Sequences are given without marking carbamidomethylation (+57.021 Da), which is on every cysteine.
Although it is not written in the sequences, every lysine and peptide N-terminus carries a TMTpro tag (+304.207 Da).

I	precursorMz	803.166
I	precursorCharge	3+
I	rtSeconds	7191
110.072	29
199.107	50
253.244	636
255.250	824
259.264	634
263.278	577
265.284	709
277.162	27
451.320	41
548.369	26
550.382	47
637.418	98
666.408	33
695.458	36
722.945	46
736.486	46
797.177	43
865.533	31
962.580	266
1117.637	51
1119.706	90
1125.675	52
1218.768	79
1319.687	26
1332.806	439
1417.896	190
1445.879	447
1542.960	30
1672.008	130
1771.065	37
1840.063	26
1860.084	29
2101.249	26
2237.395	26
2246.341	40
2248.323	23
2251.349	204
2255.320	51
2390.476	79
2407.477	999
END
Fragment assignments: 451.320 y1, 550.382 y2, 637.418 y3, 736.486 y4, 865.533 y5, 962.580 y6, 1119.706 b5, 1218.768 b6, 1332.806 b7, 1417.896 a8, 1445.879 b8, 1542.960 b9, 1672.008 b10, 1771.065 b11, 1840.063 b12-H2O, 2407.477 precursor
Peptide call: LKGPDVNLPEVSVK
Probability: 0.99
Runners-up: none in contention
Modifications: only the fixed ones; Formula: C91[13C]21H190N20[15N]6O30; Calculated monoisotopic mass: 2406.4668 Da; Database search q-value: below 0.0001

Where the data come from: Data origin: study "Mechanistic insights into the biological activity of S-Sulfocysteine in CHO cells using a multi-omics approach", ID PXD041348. The origin of the sample is Cricetulus griseus. Sample details: run type: fraction series; strain: CHO-K1 GS; material: cells; extract: tryptic peptides, high pH reversed-phase fraction; fraction: fraction 3. The proteins had been digested by trypsin. The measurements were made on timsTOF Pro.